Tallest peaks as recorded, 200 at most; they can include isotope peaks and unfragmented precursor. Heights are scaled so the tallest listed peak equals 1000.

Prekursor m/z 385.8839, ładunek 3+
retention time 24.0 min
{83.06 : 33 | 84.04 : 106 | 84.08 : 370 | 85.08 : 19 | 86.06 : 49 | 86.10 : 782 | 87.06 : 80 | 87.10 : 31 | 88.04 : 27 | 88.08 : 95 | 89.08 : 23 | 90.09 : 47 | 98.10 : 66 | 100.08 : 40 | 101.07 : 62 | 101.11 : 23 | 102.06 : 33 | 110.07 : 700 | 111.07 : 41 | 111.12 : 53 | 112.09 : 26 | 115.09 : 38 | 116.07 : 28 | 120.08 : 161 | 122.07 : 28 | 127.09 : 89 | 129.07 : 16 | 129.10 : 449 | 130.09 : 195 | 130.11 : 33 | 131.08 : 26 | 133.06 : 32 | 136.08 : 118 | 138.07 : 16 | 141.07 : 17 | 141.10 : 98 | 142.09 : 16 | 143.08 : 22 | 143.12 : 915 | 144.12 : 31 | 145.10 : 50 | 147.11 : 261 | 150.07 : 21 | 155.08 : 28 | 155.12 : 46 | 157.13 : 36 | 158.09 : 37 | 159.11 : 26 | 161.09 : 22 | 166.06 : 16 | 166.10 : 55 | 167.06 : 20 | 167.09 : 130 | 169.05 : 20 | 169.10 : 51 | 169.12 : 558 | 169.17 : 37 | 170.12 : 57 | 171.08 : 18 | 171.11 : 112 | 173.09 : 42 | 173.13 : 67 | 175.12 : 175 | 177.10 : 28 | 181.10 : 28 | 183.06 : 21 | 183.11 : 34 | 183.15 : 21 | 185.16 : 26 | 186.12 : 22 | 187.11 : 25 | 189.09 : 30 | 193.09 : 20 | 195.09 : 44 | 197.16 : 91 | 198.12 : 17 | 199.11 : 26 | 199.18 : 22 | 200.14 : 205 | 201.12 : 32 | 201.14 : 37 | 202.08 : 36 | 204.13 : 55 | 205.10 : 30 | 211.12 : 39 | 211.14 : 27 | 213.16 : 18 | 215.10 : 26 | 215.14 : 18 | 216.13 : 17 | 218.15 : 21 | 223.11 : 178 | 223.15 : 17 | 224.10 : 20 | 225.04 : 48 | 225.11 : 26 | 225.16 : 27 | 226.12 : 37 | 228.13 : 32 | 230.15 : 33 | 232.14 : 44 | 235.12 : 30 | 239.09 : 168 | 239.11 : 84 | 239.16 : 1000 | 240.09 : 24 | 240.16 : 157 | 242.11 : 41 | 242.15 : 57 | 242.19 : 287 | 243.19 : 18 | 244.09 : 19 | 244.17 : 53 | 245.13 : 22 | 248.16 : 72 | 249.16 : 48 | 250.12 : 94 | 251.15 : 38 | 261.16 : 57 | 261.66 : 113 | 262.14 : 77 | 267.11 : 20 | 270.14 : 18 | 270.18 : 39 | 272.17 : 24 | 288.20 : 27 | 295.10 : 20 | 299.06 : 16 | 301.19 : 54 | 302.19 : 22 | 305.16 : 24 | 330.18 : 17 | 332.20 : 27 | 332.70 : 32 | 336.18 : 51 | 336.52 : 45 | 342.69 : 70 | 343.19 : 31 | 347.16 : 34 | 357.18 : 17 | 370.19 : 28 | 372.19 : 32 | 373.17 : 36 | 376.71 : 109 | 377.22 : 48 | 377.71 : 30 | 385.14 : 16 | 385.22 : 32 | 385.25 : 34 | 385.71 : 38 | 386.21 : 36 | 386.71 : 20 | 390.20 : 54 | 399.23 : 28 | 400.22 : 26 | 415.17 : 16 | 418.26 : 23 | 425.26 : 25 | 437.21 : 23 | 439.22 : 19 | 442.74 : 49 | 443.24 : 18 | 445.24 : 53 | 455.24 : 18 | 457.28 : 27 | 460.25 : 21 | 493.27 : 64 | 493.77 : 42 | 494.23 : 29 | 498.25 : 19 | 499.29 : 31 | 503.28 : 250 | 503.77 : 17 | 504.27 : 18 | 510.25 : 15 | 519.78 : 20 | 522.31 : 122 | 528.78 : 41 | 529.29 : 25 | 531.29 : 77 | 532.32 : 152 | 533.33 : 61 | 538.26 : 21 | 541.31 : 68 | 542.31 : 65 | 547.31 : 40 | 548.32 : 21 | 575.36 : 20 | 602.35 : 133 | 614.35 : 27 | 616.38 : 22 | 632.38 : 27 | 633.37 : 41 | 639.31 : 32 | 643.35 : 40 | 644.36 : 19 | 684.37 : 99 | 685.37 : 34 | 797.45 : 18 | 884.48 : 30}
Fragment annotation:
| m/z | ion |
|---|---|
| 147.11 | y1 +K |
| 248.16 | y2 +T |
| 418.26 | y4 +AV |
| 547.31 | y5 +E |
| 684.37 | y6 +H |
| 342.69 | y6++ |
| 797.45 | y7 +I |
| 399.23 | y7++ |
| 884.48 | y8 +S |
| 442.74 | y8++ |
| 493.27 | y9++ +T |
| 528.78 | y10++ +A |
| 171.11 | b2 +VA |
| 129.10 | y1-H2O |
| 130.09 | y1-NH3 |
| 230.15 | y2-H2O |
| 116.07 | y2-NH3++ |
| 201.12 | y4-NH3++ |
| 519.78 | y10-H2O++ |
| 143.12 | a2 |
| 244.17 | a3 |
| 437.21 | internal-HEAV |
| 84.04 | immonium E-H2O |
| 84.08 | immonium K-NH3 |
| 86.10 | immonium L/I |
| 101.11 | immonium K |
| 102.06 | immonium E |
| 110.07 | immonium H |
| 85.08 | immonium K-NH3 13C |
| 87.10 | immonium L/I 13C |
| 111.07 | immonium H 13C |
| 130.11 | y1-H2O 13C |
| 144.12 | a2 13C |
| 343.19 | y6++ 13C |
| 443.24 | y8++ 13C |
| 493.77 | y9++ 13C |
| 529.29 | y10++ 13C |
| 548.32 | y5 13C |
| 685.37 | y6 13C |
Shortlist:
1) VATSIHEAVTK, probability 0.90
Mods: none
Monoisotopic mass: 1154.6295 Da
Precursor mass error: +0.3 ppm
Matched intensity: 36%
Bonds covered: 9 of 10
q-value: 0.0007
Observed mass: 1154.630 Da
Specificity: one end was not made by the enzyme
Residues whose order the peaks leave open: A8-V9

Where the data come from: Conditions of this sample: material: liver. The protease used was trypsin. Fragmentation used: HCD.